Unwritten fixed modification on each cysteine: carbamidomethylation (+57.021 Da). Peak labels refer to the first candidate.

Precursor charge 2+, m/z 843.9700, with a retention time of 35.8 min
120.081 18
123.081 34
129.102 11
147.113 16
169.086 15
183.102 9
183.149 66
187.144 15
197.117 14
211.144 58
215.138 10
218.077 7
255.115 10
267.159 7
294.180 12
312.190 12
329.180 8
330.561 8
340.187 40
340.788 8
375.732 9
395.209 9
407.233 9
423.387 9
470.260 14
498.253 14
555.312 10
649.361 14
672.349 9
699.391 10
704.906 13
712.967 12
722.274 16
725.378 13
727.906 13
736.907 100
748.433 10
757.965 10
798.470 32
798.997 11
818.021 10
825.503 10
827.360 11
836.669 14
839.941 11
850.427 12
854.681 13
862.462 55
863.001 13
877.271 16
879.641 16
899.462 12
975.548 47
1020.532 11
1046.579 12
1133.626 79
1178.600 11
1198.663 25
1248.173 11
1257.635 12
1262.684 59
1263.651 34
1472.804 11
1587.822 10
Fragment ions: {"y1+ +K": 147.113, "y3+ +M[Oxidation]I": 407.233, "y5+ +LE": 649.361, "y6+ +V": 748.433, "y7+ +N": 862.462, "y8+ +I": 975.548, "y9+ +A": 1046.579, "y10+ +S": 1133.626, "y11+ +E": 1262.684, "y13+ +PL": 1472.804, "y13++": 736.907, "b2+ +LT": 215.138, "b3+ +P": 312.190, "y1-H2O+": 129.102, "y7-CH4SO+": 798.470, "y11-CH4SO+": 1198.663, "y13-CH4SO++": 704.906, "y13-H2O++": 727.906, "b3-H2O+": 294.180, "a2+": 187.144, "int PLE": 340.187, "int PLESA": 498.253}
Candidate: LTPLESAINVLEM[Oxidation]IK 99%
Mods: oxidation on M13
Elemental formula: C75H131N17O24S
Calculated mass: 1685.9274 Da
Share of listed intensity explained: 50%
Cleavages seen: 11 of 14
Protein match: Telomeric repeat-binding factor 2 (TERF2, Q15554)
Location: 168-182
Organism: Homo sapiens
Observed mass: 1685.925 Da
Order not shown by the fragments: L1-T2, L11-E12, M13-I14

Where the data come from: Sample origin: Homo sapiens. Conditions of this sample: run type: fraction series; strain: HEK293; material: cells; fraction: 09. Ion dissociation was performed by HCD.